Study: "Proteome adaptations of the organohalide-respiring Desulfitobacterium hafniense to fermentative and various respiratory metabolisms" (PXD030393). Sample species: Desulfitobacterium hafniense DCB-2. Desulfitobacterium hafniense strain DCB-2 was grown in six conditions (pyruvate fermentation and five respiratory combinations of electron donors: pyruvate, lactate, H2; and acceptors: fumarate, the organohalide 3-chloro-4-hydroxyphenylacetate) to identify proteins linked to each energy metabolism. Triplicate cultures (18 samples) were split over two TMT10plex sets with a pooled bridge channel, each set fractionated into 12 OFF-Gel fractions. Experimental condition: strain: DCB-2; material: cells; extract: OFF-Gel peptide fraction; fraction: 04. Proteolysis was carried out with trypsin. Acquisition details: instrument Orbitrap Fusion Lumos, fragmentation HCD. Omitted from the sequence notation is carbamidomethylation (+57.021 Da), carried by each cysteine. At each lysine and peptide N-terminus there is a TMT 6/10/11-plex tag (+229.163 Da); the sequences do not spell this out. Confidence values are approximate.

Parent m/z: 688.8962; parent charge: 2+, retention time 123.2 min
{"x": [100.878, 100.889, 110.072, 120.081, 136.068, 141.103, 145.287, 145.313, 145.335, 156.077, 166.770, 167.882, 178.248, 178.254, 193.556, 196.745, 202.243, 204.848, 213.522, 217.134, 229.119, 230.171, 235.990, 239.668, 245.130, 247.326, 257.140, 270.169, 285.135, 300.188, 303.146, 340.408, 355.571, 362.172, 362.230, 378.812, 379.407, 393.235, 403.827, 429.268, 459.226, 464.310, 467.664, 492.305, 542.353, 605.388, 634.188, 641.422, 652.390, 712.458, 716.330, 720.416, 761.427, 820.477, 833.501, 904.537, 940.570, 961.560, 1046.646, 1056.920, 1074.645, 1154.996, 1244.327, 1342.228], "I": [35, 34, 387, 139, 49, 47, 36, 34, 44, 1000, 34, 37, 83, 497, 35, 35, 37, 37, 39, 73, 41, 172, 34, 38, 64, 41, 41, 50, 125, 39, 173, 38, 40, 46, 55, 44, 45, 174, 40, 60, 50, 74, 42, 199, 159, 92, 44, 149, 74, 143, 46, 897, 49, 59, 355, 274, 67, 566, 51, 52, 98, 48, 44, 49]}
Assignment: YVLDLAGLFH (99%)
Modified residues: only the fixed ones | Chemical formula: C64[13C]4H102N13[15N]O16 | Matched intensity: 62% | Bonds covered: 9 of 9 | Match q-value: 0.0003
Explained peaks: 156.077 = y1, 720.416 = b4, 961.560 = b7, 110.072 = H immonium, 833.501 = b5, 904.537 = b6, 492.305 = b2, 393.235 = b1, 303.146 = y2, 230.171 = intact tag, 120.081 = F immonium, 285.135 = y2-H2O, 1074.645 = b8, 605.388 = b3, 464.310 = a2, 1046.646 = a8, 229.119 = LD internal